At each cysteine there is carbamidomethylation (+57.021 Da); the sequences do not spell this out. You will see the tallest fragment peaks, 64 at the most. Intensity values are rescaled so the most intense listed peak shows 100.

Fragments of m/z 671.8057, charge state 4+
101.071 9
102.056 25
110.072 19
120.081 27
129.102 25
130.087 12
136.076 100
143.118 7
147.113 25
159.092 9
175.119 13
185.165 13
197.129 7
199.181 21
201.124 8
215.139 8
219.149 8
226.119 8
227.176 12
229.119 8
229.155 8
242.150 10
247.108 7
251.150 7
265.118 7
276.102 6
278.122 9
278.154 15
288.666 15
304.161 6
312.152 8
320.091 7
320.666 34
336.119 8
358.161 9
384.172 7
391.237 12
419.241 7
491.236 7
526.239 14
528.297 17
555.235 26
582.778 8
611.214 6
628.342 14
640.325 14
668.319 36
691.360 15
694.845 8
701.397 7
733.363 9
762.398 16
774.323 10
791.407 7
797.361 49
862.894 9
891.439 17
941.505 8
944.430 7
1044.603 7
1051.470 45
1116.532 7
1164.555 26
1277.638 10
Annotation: imm(Q) at 101.071, imm(E) at 102.056, imm(H) at 110.072, y(1)-18 at 129.102, y(1)-17 at 130.087, imm(Y) at 136.076, y(1) at 147.113, internal LI-28 at 199.181, internal LI at 227.176, internal QL at 242.150, b(2) at 247.108, internal HL at 251.150, internal M[Oxidation]Q at 276.102, b(5)^2+ at 278.122, y(2) at 278.154, internal GDM[Oxidation] at 320.091, internal YGD at 336.119, b(3) at 384.172, y(3) at 391.237, b(5)-64 at 491.236, y(8)^2+ at 526.239, y(4) at 528.297, b(5) at 555.235, y(9)^2+ at 582.778, a(6) at 640.325, b(6) at 668.319, y(5) at 691.360, y(11)-17^2+ at 694.845, b(7)-64 at 733.363, y(6) at 762.398, b(7) at 797.361, y(14)^2+ at 862.894, y(7) at 891.439, y(15)^2+ at 944.430, y(8) at 1051.470, y(9) at 1164.555, y(10) at 1277.638
Sequence: M[Oxidation]VHNGIEYGDM[Oxidation]QLICEAYHLMK 99%
Modified residues: oxidation on M1 and oxidation on M11
Precursor mass error: +1.3 ppm
Intensity explained: 71%
Bond coverage: 16 of 21
Protein match: 6-phosphogluconate dehydrogenase, decarboxylating (Pgd, Q9DCD0)
Residues: 185-206
Order not fixed by the main ion series: M1-V2, N4-G5, G9-Q12

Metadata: Species: Mus musculus. Conditions of this sample: strain: T. gondii ME49 expressing GFP and luciferase; material: bone marrow-derived dendritic cells; treatment: Toxoplasma gondii infection; time: 2 h post-infection. Proteins were subjected to digestion with trypsin. Instrument: Q Exactive HF, HCD.